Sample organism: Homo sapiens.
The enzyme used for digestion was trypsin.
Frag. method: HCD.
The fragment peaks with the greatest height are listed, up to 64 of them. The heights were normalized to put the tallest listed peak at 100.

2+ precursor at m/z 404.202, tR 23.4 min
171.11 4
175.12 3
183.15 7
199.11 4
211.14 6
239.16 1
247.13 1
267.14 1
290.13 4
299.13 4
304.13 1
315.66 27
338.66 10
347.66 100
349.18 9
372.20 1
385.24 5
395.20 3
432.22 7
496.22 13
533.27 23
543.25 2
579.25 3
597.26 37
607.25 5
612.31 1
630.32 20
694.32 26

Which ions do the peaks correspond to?
y1 +R	175.12
y3 +SS	349.18
y4 +M[+15.9949]	496.22
y5 +T	597.26
y5(2+)	299.13
y6 +P	694.32
y6(2+)	347.66
b2 +LP	211.14
y4-CH4SO	432.22
y5-CH4SO	533.27
y5-H2O	579.25
y5-CH4SO(2+)	267.14
y5-H2O(2+)	290.13
y6-CH4SO	630.32
y6-CH4SO(2+)	315.66
y6-H2O(2+)	338.66
a2	183.15
p-CH4SO(2+)	372.20
p-H2O(2+)	395.20
PT-CO internal	171.11
PT internal	199.11

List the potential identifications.
LPTM[+15.9949]SSR
Match confidence: 99%

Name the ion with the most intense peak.
m/z: 347.66 | Ion: y6(2+) | Description: the last 6 residues (PTMSSR), charge 2+

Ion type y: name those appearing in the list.
y1, y3, y4, y5 and y6.